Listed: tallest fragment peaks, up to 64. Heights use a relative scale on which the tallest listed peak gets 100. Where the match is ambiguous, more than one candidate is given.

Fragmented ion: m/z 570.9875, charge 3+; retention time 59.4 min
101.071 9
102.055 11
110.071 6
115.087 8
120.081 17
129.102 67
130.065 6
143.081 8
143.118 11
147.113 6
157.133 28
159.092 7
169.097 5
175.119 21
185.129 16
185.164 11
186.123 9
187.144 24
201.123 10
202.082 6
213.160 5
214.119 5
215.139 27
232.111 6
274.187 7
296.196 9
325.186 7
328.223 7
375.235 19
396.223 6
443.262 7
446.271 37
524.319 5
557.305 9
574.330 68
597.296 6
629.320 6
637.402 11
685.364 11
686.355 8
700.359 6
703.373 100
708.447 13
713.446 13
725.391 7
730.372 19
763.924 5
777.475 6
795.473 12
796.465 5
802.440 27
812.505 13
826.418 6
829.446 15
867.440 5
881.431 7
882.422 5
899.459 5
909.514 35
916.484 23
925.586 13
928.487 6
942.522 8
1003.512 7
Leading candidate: ALKPLNASNVEQATVR
Confidence: very strong
Elemental formula: C73H127N23O24
Mass error: -1.0 ppm
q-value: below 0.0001
Observed mass: 1709.941 Da
Annotation: y6 (703.37) | y5 (574.33) | y4 (446.27) | b9 (909.51) | a2 (157.13) | y7 (802.44) | y8 (916.48) | y1 (175.12) | y3 (375.24) | b2 (185.13) | b8 (795.47) | imm. E (102.06) | y6-H2O (685.36) | b6 (637.40) | TV internal (201.12) | NV-CO internal (186.12) | b3-NH3 (296.20) | imm. Q (101.07) | y5-NH3 (557.31) | y9 (1003.51) | PLN internal (325.19) | y2 (274.19) | PLNASN internal (597.30) | PLNA internal (396.22) | SN internal (202.08) | NV internal (214.12) | y8-NH3 (899.46) | y14^2 (763.92)

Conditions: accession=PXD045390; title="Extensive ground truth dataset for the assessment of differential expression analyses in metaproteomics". The proteins were cleaved with trypsin. The instrument was Orbitrap Exploris 480, and the fragmentation method was HCD.